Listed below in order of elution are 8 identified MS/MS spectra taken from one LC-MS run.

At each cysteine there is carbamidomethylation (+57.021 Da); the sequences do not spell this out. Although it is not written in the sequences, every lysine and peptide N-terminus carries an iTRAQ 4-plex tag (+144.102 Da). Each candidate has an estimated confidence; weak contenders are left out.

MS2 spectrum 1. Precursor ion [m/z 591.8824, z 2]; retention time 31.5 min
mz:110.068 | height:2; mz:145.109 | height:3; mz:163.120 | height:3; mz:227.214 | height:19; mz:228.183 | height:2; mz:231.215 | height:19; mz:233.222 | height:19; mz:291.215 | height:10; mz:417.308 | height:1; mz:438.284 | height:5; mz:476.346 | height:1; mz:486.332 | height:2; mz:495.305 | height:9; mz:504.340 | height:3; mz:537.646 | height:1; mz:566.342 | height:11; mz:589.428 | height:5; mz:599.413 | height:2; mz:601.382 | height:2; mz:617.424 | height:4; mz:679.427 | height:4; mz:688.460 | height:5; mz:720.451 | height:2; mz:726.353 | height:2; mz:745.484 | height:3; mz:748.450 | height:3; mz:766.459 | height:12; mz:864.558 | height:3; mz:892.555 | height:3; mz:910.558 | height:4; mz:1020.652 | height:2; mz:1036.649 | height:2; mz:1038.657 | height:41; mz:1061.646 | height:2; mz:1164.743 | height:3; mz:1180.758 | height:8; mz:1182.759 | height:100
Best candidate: KSIAGFK (near certain)
Calculated mass: 1181.7498 Da | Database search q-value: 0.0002
Explained peaks: [(145.109, "intact tag"), (291.215, "y1"), (417.308, "b1"), (438.284, "y2"), (476.346, "a2"), (486.332, "b2-H2O"), (495.305, "y3"), (504.340, "b2"), (566.342, "y4"), (589.428, "a3"), (599.413, "b3-H2O"), (617.424, "b3"), (679.427, "y5"), (688.460, "b4"), (745.484, "b5"), (748.450, "y6-H2O"), (766.459, "y6"), (864.558, "a6"), (892.555, "b6"), (1182.759, "p")]

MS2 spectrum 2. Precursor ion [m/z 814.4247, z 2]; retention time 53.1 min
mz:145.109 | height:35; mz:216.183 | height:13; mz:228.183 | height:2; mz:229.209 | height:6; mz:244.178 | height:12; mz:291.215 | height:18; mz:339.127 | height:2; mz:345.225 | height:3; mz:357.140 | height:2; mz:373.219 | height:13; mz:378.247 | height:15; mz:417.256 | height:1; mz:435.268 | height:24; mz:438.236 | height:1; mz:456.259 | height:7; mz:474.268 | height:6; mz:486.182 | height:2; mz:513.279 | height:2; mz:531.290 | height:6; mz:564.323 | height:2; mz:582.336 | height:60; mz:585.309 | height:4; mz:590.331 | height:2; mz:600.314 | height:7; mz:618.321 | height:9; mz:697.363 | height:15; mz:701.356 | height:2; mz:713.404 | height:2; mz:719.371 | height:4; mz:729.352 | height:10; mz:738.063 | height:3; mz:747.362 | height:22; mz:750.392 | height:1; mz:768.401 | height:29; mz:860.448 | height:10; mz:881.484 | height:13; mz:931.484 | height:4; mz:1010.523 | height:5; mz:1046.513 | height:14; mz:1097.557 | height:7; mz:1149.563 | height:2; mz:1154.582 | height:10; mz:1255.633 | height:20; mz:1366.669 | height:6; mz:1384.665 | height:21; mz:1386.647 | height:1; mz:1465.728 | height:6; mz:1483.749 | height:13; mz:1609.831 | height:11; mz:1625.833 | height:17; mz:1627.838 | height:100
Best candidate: VETGSEIADFGSK (near certain)
Calculated mass: 1626.8345 Da | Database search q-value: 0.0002
Explained peaks: [(145.109, "intact tag"), (216.183, "a1"), (244.178, "b1"), (291.215, "y1"), (345.225, "a2"), (373.219, "b2"), (378.247, "y2"), (417.256, "y3-H2O"), (435.268, "y3"), (456.259, "b3-H2O"), (474.268, "b3"), (513.279, "b4-H2O"), (531.290, "b4"), (564.323, "y4-H2O"), (582.336, "y4"), (600.314, "b5-H2O"), (618.321, "b5"), (697.363, "y5"), (719.371, "a6"), (729.352, "b6-H2O"), (747.362, "b6"), (750.392, "y6-H2O"), (768.401, "y6"), (860.448, "b7"), (881.484, "y7"), (931.484, "b8"), (1010.523, "y8"), (1046.513, "b9"), (1097.557, "y9"), (1154.582, "y10"), (1255.633, "y11"), (1366.669, "y12-H2O"), (1384.665, "y12"), (1627.838, "p")]

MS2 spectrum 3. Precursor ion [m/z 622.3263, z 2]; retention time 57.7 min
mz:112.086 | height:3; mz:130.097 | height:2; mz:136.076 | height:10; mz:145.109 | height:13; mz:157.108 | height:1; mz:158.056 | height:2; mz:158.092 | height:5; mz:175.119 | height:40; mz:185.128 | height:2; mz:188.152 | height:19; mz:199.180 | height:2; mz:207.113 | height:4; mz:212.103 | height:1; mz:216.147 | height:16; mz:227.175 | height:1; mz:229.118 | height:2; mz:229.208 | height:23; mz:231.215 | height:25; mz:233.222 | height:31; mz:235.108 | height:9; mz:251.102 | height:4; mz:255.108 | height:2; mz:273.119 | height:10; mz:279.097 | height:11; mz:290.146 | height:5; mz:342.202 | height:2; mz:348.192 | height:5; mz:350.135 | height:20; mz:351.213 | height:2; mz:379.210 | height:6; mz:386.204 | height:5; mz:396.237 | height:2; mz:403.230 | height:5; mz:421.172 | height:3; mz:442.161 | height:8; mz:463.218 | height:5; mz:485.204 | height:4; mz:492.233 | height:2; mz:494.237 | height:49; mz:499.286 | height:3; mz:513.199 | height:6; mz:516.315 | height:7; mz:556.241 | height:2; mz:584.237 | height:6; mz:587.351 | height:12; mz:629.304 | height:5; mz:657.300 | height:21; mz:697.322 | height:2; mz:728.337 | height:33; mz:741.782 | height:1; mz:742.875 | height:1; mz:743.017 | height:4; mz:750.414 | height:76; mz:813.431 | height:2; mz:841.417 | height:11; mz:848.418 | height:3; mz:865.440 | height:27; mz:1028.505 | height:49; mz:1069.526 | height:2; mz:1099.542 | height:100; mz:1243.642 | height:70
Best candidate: AYDYALIDR (near certain)
Calculated mass: 1242.6366 Da | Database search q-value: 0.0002
Explained peaks: [(112.086, "Imm-R-NH3"), (136.076, "Imm-Y"), (145.109, "intact tag"), (157.108, "y1-H2O"), (158.092, "y1-NH3"), (175.119, "y1"), (185.128, "internal AL"), (188.152, "a1"), (199.180, "internal LI-CO"), (207.113, "internal YA-CO"), (216.147, "b1"), (227.175, "internal LI"), (229.118, "internal ID"), (235.108, "internal YA"), (251.102, "internal YD-CO"), (273.119, "y2-NH3"), (279.097, "internal YD"), (290.146, "y2"), (342.202, "internal LID"), (348.192, "internal YAL"), (350.135, "internal DYA"), (351.213, "a2"), (379.210, "b2"), (386.204, "y3-NH3"), (403.230, "y3"), (442.161, "internal YDY"), (463.218, "internal DYAL"), (494.237, "b3"), (499.286, "y4-NH3"), (513.199, "internal YDYA"), (516.315, "y4"), (587.351, "y5"), (629.304, "a4"), (657.300, "b4"), (728.337, "b5"), (750.414, "y6"), (813.431, "a6"), (841.417, "b6"), (848.418, "y7-NH3"), (865.440, "y7"), (1028.505, "y8"), (1069.526, "b8"), (1243.642, "p")]

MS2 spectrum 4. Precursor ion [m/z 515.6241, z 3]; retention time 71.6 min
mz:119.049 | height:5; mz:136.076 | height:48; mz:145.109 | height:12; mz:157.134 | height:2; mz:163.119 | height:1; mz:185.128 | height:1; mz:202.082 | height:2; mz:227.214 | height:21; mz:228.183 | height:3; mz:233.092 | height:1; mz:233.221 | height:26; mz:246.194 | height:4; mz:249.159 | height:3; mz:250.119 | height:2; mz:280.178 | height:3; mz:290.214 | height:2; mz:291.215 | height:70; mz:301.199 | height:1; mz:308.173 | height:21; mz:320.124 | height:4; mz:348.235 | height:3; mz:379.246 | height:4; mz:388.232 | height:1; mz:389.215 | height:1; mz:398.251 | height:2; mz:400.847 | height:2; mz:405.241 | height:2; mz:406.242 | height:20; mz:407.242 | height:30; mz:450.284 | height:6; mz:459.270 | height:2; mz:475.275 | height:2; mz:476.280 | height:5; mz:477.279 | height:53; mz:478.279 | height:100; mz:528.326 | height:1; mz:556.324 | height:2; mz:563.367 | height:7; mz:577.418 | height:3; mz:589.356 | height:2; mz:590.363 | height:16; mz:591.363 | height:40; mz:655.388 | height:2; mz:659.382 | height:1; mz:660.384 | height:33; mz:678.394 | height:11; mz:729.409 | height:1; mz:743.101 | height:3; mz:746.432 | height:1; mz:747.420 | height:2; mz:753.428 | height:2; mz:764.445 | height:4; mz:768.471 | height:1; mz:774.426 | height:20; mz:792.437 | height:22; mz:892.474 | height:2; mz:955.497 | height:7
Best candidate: YVALSNYLADK (near certain)
Calculated mass: 1543.8490 Da | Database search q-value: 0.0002
Explained peaks: [(136.076, "Imm-Y"), (145.109, "intact tag"), (157.134, "internal AL-CO"), (185.128, "internal AL"), (202.082, "internal SN"), (280.178, "a1"), (291.215, "y1"), (308.173, "b1"), (379.246, "a2"), (388.232, "y2-H2O"), (389.215, "y2-NH3"), (406.242, "y2"), (407.242, "b2"), (450.284, "a3"), (459.270, "y3-H2O"), (477.279, "y3"), (478.279, "b3"), (563.367, "a4"), (590.363, "y4"), (591.363, "b4"), (660.384, "b5-H2O"), (678.394, "b5"), (753.428, "y5"), (764.445, "a6"), (774.426, "b6-H2O"), (792.437, "b6"), (955.497, "b7")]

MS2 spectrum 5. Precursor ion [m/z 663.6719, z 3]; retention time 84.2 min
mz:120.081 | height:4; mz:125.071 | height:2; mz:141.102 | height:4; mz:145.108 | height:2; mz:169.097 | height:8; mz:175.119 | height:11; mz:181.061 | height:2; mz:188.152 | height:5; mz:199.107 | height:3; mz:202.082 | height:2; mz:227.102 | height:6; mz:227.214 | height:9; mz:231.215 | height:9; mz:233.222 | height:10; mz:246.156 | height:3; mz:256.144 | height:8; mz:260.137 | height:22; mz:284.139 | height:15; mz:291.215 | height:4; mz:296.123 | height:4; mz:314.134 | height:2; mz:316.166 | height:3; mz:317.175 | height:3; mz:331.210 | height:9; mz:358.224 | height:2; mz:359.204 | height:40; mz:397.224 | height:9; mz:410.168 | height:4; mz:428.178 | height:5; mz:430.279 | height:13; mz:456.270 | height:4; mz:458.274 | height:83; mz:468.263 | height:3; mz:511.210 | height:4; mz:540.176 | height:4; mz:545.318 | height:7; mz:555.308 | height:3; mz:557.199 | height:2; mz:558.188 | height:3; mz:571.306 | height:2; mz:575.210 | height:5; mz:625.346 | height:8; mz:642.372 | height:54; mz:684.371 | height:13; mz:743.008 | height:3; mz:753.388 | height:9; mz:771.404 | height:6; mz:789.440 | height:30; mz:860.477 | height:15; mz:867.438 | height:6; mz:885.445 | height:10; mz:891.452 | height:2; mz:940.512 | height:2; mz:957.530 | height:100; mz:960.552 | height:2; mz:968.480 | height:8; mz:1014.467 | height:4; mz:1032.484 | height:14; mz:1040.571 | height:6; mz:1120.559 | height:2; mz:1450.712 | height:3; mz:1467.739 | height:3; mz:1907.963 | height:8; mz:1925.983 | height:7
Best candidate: DVVPESNM[+15.9949]PAFPWLAR (near certain)
Calculated mass: 1987.9948 Da | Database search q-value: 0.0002
Explained peaks: [(120.081, "Imm-F"), (141.102, "internal PA-CO"), (145.108, "intact tag"), (169.097, "internal PA"), (175.119, "y1"), (199.107, "internal PE-CO"), (202.082, "internal SN"), (227.102, "internal PE"), (246.156, "y2"), (256.144, "internal PW-CO"), (260.137, "b1"), (284.139, "internal PW"), (296.123, "internal PES-H2O"), (314.134, "internal PES"), (316.166, "internal PAF"), (331.210, "a2"), (359.204, "b2"), (397.224, "internal PWL"), (428.178, "internal PESN"), (430.279, "a3"), (458.274, "b3"), (468.263, "internal PWLA"), (545.318, "y4"), (575.210, "internal PESNM[+15.9949]"), (625.346, "y5-NH3"), (642.372, "y5"), (684.371, "b5"), (753.388, "b6-H2O"), (771.404, "b6"), (789.440, "y6"), (860.477, "y7"), (867.438, "b7-H2O"), (885.445, "b7"), (940.512, "y8-NH3"), (957.530, "y8"), (968.480, "b8-CH4SO"), (1014.467, "b8-H2O"), (1032.484, "b8"), (1040.571, "y9-CH4SO"), (1467.739, "y13-CH4SO")]

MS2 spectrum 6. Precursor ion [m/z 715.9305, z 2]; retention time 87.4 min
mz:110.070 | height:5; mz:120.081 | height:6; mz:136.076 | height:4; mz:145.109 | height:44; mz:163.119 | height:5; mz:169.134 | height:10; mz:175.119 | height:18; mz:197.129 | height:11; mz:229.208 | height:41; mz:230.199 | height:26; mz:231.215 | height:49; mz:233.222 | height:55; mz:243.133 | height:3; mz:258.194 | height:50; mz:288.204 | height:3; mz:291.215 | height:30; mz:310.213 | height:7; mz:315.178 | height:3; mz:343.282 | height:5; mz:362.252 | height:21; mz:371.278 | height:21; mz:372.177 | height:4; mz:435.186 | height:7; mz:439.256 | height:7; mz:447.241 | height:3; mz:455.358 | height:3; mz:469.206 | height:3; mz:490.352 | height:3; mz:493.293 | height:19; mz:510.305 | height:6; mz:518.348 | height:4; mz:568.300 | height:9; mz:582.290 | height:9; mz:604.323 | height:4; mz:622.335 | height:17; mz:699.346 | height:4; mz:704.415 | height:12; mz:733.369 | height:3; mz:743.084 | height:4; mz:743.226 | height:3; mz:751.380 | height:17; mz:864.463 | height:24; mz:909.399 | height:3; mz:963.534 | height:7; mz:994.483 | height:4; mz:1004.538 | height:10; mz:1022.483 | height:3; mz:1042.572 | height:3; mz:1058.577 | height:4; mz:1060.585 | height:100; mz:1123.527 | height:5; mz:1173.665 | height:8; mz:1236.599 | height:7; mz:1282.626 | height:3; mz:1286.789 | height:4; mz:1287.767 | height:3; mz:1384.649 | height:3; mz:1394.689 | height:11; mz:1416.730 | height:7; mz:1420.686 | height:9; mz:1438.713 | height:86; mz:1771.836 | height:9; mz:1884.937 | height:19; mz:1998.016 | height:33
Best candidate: LIPVLEEMAK (near certain)
Calculated mass: 1429.8458 Da | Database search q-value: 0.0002
Explained peaks: [(145.109, "intact tag"), (230.199, "a1"), (258.194, "b1"), (291.215, "y1"), (310.213, "internal IPV"), (343.282, "a2"), (362.252, "y2"), (371.278, "b2"), (372.177, "internal LEE"), (439.256, "internal PVLE"), (493.293, "y3"), (568.300, "internal PVLEE"), (604.323, "y4-H2O"), (622.335, "y4"), (733.369, "y5-H2O"), (751.380, "y5"), (864.463, "y6"), (963.534, "y7"), (1042.572, "y8-H2O"), (1060.585, "y8"), (1173.665, "y9")]

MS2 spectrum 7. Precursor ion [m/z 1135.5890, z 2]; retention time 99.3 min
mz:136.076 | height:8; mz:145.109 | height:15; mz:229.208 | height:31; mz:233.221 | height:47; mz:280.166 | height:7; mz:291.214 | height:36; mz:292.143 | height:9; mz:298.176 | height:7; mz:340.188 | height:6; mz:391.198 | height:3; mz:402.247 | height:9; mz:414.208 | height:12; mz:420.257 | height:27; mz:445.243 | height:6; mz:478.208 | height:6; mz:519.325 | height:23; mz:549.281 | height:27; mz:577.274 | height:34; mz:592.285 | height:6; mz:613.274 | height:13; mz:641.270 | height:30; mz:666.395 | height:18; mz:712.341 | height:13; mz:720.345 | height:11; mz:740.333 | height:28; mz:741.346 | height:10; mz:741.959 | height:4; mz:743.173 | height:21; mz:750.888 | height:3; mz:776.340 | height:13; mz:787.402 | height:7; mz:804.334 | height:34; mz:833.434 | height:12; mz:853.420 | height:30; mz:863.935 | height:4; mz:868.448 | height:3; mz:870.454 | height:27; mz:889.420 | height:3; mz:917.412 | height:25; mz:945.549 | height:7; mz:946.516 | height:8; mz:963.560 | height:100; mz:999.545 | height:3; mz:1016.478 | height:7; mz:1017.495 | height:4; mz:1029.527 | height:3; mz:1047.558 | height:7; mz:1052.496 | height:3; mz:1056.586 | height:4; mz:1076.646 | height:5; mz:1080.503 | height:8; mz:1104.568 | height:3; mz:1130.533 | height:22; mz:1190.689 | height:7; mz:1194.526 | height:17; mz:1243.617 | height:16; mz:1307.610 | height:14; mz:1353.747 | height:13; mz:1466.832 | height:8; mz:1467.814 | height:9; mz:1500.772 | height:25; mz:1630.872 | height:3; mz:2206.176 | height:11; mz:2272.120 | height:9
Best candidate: M[+15.9949]EGYYLYNIPSLFVEK (near certain)
Calculated mass: 2269.1584 Da | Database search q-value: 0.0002
Explained peaks: [(136.076, "Imm-Y"), (145.109, "intact tag"), (280.166, "internal IPS-H2O"), (291.214, "y1"), (292.143, "b1"), (298.176, "internal IPS"), (391.198, "internal LYN"), (402.247, "y2-H2O"), (414.208, "b3-CH4SO"), (420.257, "y2"), (445.243, "internal PSLF"), (478.208, "b3"), (519.325, "y3"), (577.274, "b4-CH4SO"), (613.274, "a4"), (641.270, "b4"), (666.395, "y4"), (740.333, "b5-CH4SO"), (776.340, "a5"), (804.334, "b5"), (853.420, "b6-CH4SO"), (889.420, "a6"), (917.412, "b6"), (945.549, "y7-H2O"), (963.560, "y7"), (1016.478, "b7-CH4SO"), (1076.646, "y8"), (1190.689, "y9"), (1194.526, "b8"), (1243.617, "b9-CH4SO"), (1307.610, "b9"), (1353.747, "y10"), (1466.832, "y11")]

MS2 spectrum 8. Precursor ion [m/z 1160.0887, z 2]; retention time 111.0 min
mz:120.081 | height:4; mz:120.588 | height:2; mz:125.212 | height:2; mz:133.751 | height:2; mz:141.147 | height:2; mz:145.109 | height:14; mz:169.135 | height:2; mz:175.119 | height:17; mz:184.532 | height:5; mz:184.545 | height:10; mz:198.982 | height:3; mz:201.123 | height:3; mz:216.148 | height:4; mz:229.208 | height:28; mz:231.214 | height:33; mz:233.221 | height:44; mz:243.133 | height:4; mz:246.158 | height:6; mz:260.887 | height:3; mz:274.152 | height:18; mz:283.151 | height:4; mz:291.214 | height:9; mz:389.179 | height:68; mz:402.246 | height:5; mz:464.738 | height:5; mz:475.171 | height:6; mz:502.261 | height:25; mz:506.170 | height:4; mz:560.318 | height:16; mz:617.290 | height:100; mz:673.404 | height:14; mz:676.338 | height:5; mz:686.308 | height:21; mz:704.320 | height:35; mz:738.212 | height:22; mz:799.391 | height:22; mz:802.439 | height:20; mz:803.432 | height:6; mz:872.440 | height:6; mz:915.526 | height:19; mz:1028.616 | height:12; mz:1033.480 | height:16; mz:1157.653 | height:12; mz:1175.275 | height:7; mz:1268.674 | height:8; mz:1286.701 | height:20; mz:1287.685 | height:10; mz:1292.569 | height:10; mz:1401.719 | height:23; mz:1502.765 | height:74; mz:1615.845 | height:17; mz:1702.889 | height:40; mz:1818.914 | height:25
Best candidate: EDLDSLTDEEIIELASNLR (near certain)
Calculated mass: 2318.1611 Da | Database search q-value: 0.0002
Explained peaks: [(145.109, "intact tag"), (175.119, "y1"), (201.123, "internal SL"), (243.133, "internal EI"), (246.158, "a1"), (274.152, "b1"), (389.179, "b2"), (402.246, "y3"), (475.171, "internal TDEE"), (502.261, "b3"), (560.318, "y5"), (617.290, "b4"), (673.404, "y6"), (686.308, "b5-H2O"), (704.320, "b5"), (799.391, "b6-H2O"), (802.439, "y7"), (915.526, "y8"), (1028.616, "y9"), (1033.480, "b8"), (1157.653, "y10"), (1268.674, "y11-H2O"), (1286.701, "y11"), (1401.719, "y12"), (1502.765, "y13"), (1615.845, "y14"), (1702.889, "y15")]

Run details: Origin (species): Neisseria gonorrhoeae. The study compares the whole-cell proteomes of three extended-spectrum cephalosporin-resistant Neisseria gonorrhoeae clinical isolates with the susceptible reference strain ATCC 49226 to explore resistance mechanisms. All four strains were labelled with iTRAQ 4plex, mixed, and fractionated by high-pH reversed-phase chromatography before low-pH nano-LC-MS/MS. Sample details: material: cells; medium: GC agar; time: 20 h growth; extract: whole-cell lysate, tryptic peptides; itraq channels: reference strain ATCC 49226 (114) and three cephalosporin-resistant clinical isolates (115, 116, 117). Protein digestion was performed with trypsin. Data were collected on Q Exactive.